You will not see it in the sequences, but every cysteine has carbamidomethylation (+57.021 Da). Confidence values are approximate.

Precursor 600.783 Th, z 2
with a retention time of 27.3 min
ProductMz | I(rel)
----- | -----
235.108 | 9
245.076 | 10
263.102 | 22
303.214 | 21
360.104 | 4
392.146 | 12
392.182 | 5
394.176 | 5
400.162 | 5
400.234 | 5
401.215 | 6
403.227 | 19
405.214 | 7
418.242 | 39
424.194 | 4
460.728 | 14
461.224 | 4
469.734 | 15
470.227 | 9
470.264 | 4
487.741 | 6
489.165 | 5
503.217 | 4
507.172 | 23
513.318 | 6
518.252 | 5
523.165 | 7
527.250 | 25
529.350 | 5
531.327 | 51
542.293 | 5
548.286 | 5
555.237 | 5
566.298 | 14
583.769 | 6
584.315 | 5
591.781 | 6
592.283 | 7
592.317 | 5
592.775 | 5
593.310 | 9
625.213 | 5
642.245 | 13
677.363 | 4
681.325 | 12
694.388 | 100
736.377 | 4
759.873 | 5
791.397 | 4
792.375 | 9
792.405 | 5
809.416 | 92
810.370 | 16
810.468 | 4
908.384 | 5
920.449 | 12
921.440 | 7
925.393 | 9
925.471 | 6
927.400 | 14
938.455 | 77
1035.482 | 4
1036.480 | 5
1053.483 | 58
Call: FDEDYIDRK
How sure: very high
Modified residues: none; Chemical formula: C53H77N13O19; Calculated mass: 1199.5459 Da; Intensity explained: 75%; Bond coverage: 7 of 8; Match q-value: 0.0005; Neutral mass: 1199.551 Da; Residues the ladder does not order: R8-K9
Interpreted peaks:
303.214 → y2
418.242 → y3
531.327 → y4
694.388 → y5
809.416 → y6
405.214 → y6++
938.455 → y7
469.734 → y7++
1053.483 → y8
527.250 → y8++
263.102 → b2
392.146 → b3
507.172 → b4
400.234 → y3-H2O
401.215 → y3-NH3
513.318 → y4-H2O
677.363 → y5-NH3
791.397 → y6-H2O
920.449 → y7-H2O
921.440 → y7-NH3
460.728 → y7-H2O++
461.224 → y7-NH3++
1035.482 → y8-H2O
489.165 → b4-H2O
235.108 → a2
591.781 → prec-H2O++
245.076 → internal-DE
360.104 → internal-DED
392.182 → internal-DYI
523.165 → internal-DEDY
548.286 → internal-YIDR
592.283 → prec-H2O++ iso1
1036.480 → y8-H2O iso1

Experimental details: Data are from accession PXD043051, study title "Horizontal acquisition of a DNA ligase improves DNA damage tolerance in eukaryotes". Sample species: Adineta vaga. Conditions of this sample: material: whole animal soluble protein extract. Digestion of the proteins employed trypsin. MS used: timsTOF Pro.